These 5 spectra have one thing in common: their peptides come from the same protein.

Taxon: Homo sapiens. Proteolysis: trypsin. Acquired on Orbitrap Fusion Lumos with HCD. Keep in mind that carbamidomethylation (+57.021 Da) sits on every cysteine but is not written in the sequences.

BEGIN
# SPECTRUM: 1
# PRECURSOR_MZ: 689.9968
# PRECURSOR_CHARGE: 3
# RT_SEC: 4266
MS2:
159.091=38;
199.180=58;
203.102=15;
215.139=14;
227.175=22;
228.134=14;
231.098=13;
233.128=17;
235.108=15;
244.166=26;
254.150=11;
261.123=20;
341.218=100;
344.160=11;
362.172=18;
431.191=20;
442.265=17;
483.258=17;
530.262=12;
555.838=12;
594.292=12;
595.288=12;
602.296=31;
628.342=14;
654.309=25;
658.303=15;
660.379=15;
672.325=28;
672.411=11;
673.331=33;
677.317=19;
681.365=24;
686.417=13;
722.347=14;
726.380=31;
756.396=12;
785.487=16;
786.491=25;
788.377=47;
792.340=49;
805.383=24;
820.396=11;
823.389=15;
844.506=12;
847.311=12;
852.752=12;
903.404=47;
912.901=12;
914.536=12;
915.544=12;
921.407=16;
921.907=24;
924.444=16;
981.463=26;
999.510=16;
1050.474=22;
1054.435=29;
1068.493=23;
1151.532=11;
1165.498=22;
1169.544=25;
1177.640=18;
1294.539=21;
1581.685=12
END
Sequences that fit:
1. LIPYTSVEDFDWCTPPK (confident)
Peaks accounted for: y2 244.166, y3 341.218, y4 442.265, y5 602.296, y6 788.377, y7 903.404, y8 1050.474, y9 1165.498, y10 1294.539, y13 1581.685, y15²⁺ 921.407, b2 227.175, y15-NH3²⁺ 912.901, a2 199.180, PYT-H2O internal 344.160, PYT internal 362.172, PYTSVE internal 677.317, Imm-W 159.091, y15²⁺ 13C 921.907

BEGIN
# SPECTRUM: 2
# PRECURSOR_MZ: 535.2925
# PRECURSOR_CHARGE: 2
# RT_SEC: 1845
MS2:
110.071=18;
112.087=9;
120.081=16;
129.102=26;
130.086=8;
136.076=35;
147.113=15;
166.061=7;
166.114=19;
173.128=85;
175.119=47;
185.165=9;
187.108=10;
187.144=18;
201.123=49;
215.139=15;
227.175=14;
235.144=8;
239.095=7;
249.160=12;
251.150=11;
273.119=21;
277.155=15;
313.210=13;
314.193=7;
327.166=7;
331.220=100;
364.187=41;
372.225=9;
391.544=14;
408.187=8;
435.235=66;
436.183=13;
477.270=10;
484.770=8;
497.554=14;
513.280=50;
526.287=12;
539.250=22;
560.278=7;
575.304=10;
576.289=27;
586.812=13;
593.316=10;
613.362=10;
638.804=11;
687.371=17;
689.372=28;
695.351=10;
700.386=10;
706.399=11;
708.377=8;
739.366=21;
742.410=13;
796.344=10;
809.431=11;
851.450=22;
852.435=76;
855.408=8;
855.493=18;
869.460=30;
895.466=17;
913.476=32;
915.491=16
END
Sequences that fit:
1. TVYLFDRR (confident)
Peaks accounted for: y1 175.119, y2 331.220, y4 593.316, y5 706.399, y6 869.460, y6²⁺ 435.235, y7²⁺ 484.770, b2 201.123, b3 364.187, b4 477.270, b6 739.366, b7 895.466, y2-H2O 313.210, y2-NH3 314.193, y4-H2O 575.304, y4-NH3 576.289, y5-NH3 689.372, y6-H2O 851.450, y6-NH3 852.435, a2 173.128, precursor-H2O²⁺ 526.287, YL-CO internal 249.160, YL internal 277.155, YLFD internal 539.250, Imm-R-NH3 112.087, Imm-F 120.081, Imm-Y 136.076
Likely also present: TLIEAGLPQK/2 at m/z 535.32, with y1 147.113, b2 215.139, y3 372.225, y6 613.362, y7 742.410, y8 855.493

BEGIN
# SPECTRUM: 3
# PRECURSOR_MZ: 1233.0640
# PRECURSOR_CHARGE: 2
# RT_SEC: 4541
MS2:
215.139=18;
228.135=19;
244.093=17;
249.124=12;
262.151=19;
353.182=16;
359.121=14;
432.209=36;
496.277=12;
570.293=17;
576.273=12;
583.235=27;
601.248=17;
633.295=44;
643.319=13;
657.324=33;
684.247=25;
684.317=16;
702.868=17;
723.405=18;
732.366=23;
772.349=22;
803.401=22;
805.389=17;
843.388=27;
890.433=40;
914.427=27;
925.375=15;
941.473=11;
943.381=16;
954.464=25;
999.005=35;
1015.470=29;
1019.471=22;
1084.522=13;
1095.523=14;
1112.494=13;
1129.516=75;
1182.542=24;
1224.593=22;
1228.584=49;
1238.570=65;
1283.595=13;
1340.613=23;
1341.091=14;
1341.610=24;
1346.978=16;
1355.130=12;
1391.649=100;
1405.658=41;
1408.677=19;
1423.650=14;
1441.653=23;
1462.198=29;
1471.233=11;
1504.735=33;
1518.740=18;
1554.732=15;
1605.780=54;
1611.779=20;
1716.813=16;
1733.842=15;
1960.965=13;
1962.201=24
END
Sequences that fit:
1. EIQDDMQTLYVNTAADSFEFK (confident)
Peaks accounted for: y4 570.293, y5 657.324, y6 772.349, y7 843.388, y8 914.427, y9 1015.470, y10 1129.516, y11 1228.584, y12 1391.649, y13 1504.735, y14 1605.780, y14²⁺ 803.401, y15 1733.842, b5 601.248, y10-NH3 1112.494, y15-NH3 1716.813, b3-H2O 353.182, b5-H2O 583.235, b8-H2O 943.381, a2 215.139, QD internal 244.093, QDD internal 359.121

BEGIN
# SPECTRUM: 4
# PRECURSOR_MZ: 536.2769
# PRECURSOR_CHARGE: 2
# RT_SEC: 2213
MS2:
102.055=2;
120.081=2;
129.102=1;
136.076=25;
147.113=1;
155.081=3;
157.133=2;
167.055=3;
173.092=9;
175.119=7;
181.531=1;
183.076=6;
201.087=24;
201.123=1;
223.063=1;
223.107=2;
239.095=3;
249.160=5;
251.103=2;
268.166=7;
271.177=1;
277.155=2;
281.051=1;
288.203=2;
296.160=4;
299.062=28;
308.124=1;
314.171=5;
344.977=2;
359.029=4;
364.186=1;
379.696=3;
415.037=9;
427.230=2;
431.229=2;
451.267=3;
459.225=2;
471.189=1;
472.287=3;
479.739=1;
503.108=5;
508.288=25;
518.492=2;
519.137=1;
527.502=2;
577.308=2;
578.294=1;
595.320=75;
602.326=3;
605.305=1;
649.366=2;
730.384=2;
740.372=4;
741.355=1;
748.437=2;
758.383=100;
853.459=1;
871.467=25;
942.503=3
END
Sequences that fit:
1. EAIYSGYIR (confident)
Peaks accounted for: y1 175.119, y2 288.203, y3 451.267, y4 508.288, y5 595.320, y6 758.383, y6²⁺ 379.696, y7 871.467, y8 942.503, b2 201.087, b3 314.171, y2-NH3 271.177, y5-H2O 577.308, y5-NH3 578.294, y6-H2O 740.372, y6-NH3 741.355, y7-H2O 853.459, y7-H2O²⁺ 427.230, b2-H2O 183.076, b3-H2O 296.160, b4-H2O 459.225, a1 102.055, a2 173.092, YS-CO internal 223.107, IY-CO internal 249.160, YS internal 251.103, IY internal 277.155, YSG internal 308.124, IYS internal 364.186, YSGY internal 471.189, Imm-Y 136.076

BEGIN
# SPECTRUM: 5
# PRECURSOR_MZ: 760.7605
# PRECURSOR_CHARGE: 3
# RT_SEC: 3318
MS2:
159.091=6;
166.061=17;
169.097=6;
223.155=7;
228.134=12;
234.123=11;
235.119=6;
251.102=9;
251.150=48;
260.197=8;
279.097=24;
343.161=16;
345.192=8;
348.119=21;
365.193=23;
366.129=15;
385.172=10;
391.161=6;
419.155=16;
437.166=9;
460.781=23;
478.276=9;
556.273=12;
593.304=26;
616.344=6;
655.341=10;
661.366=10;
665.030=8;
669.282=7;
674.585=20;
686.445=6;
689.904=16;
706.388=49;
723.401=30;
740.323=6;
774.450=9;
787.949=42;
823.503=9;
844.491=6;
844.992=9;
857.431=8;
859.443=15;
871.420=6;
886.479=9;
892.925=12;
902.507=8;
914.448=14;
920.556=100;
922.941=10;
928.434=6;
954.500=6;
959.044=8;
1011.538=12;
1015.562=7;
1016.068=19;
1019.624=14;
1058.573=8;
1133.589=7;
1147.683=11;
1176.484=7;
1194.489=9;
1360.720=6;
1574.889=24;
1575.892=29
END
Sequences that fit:
1. IHNIDIPTTQQVPHIEALLK (confident)
Peaks accounted for: y2 260.197, y6 686.445, y7 823.503, y8 920.556, y8²⁺ 460.781, y9 1019.624, y10 1147.683, y14 1574.889, y14²⁺ 787.949, y15²⁺ 844.491, y18²⁺ 1015.562, b2 251.150, b3 365.193, b4 478.276, b5 593.304, b6 706.388, b10 1133.589, b12 1360.720, b17²⁺ 954.500, b8-H2O 886.479, b19-H2O²⁺ 1058.573, a2 223.155, NI internal 228.134, PH internal 235.119, NID internal 343.161, PTTQQ internal 556.273, PTTQQV internal 655.341, PHIEAL internal 661.366, y15²⁺ 13C 844.992, y14 13C 1575.892

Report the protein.
Structural maintenance of chromosomes flexible hinge domain-containing protein 1 (SMCHD1, A6NHR9).